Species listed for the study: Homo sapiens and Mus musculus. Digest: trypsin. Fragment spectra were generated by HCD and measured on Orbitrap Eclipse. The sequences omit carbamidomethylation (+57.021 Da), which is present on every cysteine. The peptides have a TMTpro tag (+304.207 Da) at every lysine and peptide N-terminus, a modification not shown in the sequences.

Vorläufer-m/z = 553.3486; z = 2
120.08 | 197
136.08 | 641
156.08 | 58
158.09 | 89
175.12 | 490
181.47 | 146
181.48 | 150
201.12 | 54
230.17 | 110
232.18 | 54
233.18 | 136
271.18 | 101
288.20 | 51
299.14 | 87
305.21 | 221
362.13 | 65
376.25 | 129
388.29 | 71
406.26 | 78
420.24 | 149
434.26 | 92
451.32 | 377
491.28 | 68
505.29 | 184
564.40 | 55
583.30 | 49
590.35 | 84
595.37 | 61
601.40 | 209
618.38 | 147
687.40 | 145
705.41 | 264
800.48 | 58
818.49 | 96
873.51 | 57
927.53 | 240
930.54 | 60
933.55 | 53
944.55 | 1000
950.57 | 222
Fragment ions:
175.12 y1
288.20 y2
601.40 y5
376.25 b1
505.29 b2
618.38 b3
705.41 b4
818.49 b5
158.09 y1-NH3
271.18 y2-NH3
687.40 b4-H2O
800.48 b5-H2O
305.21 cleaved tag
Best hit: AELSLLR
Estimated confidence: 98%
Other possibilities: none
Molecular formula: C43[13C]7H89N11[15N]2O14
Monoisotopic mass: 1104.6827 Da
Cleavages seen: 6 of 6
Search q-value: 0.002
Measured neutral mass: 1104.683 Da